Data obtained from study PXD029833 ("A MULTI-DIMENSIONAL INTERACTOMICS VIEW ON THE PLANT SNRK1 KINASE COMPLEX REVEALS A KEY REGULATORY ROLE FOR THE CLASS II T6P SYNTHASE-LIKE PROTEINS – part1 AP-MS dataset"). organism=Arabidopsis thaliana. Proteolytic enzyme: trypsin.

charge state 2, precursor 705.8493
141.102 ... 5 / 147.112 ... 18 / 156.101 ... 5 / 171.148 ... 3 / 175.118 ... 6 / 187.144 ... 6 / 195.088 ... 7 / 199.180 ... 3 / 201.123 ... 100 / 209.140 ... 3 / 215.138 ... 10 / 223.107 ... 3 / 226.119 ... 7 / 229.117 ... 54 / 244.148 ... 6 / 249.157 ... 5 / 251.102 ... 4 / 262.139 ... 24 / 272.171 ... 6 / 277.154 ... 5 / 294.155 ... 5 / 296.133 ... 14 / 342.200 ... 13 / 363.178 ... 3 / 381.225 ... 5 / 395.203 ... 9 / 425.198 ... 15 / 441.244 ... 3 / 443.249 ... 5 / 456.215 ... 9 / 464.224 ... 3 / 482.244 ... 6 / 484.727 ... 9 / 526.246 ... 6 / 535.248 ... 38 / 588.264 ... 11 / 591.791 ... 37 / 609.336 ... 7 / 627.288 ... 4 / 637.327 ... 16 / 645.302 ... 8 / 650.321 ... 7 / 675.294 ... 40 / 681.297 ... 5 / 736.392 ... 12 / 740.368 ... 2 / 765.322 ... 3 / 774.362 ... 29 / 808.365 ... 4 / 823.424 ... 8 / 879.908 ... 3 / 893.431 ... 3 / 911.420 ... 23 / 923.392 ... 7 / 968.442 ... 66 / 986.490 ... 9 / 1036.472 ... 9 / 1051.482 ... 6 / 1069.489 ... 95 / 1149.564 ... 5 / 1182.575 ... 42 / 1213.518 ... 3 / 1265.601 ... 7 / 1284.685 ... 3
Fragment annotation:
201.123,a2
1069.489,y9
968.442,y8
229.117,b2
1182.575,y10
675.294,y5
535.248,y9 2+
591.791,y10 2+
774.362,y6
262.139,y2
911.420,y7
147.112,y1
637.327,b6
425.198,y3
296.133,internal TGH
342.200,b3
736.392,b7
588.264,y4
215.138,internal IT
484.727,y8 2+
986.490,b9
395.203,internal TGHV
456.215,y7 2+
823.424,b8
195.088,internal GH
609.336,a6
1051.482,y9-H2O
187.144,internal IT-CO
526.246,y9-H2O 2+
443.249,b4
294.155,internal GHV
251.102,internal SY
223.107,internal SY-CO
Call: DIITGHVSYYDK, 0.99
PTMs: none; Precursor error: +1.0 ppm; Explained intensity: 84%; Precursor neutral mass: 1409.684 Da